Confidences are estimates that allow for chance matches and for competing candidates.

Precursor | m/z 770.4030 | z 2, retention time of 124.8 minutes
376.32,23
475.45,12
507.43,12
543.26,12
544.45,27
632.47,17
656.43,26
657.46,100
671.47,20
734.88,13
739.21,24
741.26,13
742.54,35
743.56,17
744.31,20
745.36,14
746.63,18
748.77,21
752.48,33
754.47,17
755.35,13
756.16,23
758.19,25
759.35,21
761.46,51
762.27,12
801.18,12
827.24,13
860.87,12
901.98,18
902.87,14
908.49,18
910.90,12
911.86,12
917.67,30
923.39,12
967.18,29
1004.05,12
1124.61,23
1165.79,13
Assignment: [TMT6plex]-WSFEELGSLSR
Match confidence: very likely, 90%
Elemental formula: C67[13C]4H107N16[15N]O21
Monoisotopic mass: 1538.7932 Da
Precursor mass error: -1.1 ppm
Backbone bonds with an ion: 3 of 10
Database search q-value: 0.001
Source protein: Acyl-coenzyme A synthetase ACSM3, mitochondrial (ACSM3, Q53FZ2)
Residues: 95-105
Taxon: Homo sapiens
Precursor neutral mass: 1538.791 Da
Residues whose order the peaks leave open: S2-E5, L6-S8, L9-R11
Fragment ions: 475.45 -> a2 | 632.47 -> y6 or b3-H2O | 908.49 -> b5 | 1124.61 -> y10 | 1165.79 -> b8

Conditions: organism=Homo sapiens. Digestion enzyme: trypsin. Spectra were recorded on Orbitrap Fusion Lumos using CID fragmentation. MS2 resolution: low (0.5 m/z tolerance).